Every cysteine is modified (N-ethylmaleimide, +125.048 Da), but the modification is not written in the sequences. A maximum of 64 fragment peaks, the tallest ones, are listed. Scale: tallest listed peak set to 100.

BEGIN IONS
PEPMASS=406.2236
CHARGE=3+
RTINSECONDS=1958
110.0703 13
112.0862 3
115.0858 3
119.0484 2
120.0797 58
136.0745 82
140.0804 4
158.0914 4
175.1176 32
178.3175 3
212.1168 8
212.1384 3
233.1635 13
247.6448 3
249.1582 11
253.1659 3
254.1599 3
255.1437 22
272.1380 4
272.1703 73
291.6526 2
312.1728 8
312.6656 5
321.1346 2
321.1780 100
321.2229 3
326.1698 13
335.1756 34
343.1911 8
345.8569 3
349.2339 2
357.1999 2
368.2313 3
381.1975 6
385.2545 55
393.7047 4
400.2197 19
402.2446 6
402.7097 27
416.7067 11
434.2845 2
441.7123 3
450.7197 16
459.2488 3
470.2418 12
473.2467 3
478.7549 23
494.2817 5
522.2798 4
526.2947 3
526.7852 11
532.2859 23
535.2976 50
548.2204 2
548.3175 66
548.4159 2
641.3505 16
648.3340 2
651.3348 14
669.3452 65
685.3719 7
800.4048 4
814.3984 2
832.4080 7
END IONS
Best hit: FIRDHYLPR
Certainty: confident
Other contenders: none
PTMs: none | Chemical formula: C57H85N17O13 | Calculated mass: 1215.6513 Da | Precursor mass error: -1.9 ppm | Bond coverage: 8 of 8 | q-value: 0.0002
Fragment ions: 175.1176 = y1; 272.1703 = y2; 385.2545 = y3; 548.3175 = y4; 685.3719 = y5; 343.1911 = y5++; 800.4048 = y6; 478.7549 = y7++; 535.2976 = y8++; 357.1999 = y8+++; 532.2859 = b4; 669.3452 = b5; 335.1756 = b5++; 832.4080 = b6; 416.7067 = b6++; 473.2467 = b7++; 158.0914 = y1-NH3; 254.1599 = y2-H2O; 255.1437 = y2-NH3; 368.2313 = y3-NH3; 470.2418 = y7-NH3++; 526.2947 = y8-H2O++; 526.7852 = y8-NH3++; 651.3348 = b5-H2O; 326.1698 = b5-H2O++; 814.3984 = b6-H2O; 233.1635 = a2; 641.3505 = a5; 400.2197 = parent-H2O+++; 522.2798 = internal IRDH; 110.0703 = H immonium; 112.0862 = R-NH3 immonium; 120.0797 = F immonium; 136.0745 = Y immonium

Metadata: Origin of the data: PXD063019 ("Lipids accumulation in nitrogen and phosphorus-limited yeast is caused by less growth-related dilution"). Species in the dataset: Yarrowia lipolytica and Rhodotorula toruloides. The sample: strain: IFO0880; material: cells; method: label-free data-dependent acquisition, Orbitrap Fusion Lumos. Cleavage enzyme: trypsin. Precursor fragmentation: HCD.